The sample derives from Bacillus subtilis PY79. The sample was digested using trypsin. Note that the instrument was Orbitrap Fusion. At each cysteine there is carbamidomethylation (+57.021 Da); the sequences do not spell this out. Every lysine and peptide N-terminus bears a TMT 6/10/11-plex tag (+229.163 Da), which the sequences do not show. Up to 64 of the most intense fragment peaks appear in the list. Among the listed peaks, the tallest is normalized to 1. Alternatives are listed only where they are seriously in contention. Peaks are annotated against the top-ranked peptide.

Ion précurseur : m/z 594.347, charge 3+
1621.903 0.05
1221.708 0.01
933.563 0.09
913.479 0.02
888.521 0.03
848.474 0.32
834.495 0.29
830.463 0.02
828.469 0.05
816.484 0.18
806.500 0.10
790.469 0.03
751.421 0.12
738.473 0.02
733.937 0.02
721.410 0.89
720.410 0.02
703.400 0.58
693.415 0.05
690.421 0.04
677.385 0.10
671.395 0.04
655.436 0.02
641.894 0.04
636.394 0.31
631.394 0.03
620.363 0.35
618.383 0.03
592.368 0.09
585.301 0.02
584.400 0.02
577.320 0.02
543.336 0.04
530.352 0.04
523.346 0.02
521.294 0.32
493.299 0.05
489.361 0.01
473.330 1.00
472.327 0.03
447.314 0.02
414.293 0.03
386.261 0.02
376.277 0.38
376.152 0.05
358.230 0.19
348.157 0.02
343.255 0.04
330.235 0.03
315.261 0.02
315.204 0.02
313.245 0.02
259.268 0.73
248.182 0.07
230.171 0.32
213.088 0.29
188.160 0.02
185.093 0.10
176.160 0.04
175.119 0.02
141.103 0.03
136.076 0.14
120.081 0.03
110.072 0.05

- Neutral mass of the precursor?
  1780.019 Da, found by subtracting 1.00728 from the m/z and multiplying the difference by 3.

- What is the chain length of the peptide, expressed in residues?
  Peptide length = 11 residues.

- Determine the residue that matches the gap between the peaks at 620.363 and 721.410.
  The residue mass of threonine (T) is 101.048, which matches the gap of 101.047.

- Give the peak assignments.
  136.08 is imm(Y) | 185.09 is internal-PD-CO | 213.09 is internal-PD | 230.17 is cleaved tag | 330.24 is a1+ | 358.23 is b1+ | 376.15 is internal-PDY | 376.28 is y1+ | 473.33 is y2+ | 493.30 is a2+ | 521.29 is b2+ | 592.37 is a3+ | 618.38 is y3-H2O+ | 620.36 is b3+ | 636.39 is y3+ | 693.42 is a4+ | 703.40 is b4-H2O+ | 721.41 is b4+ | 751.42 is y4+ | 806.50 is a5+ | 816.48 is b5-H2O+ | 830.46 is y5-H2O+ | 834.50 is b5+ | 848.47 is y5+ | 933.56 is b6+

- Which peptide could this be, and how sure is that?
  QYVTIVPDYPK, confident, 99%

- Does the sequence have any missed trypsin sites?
  No.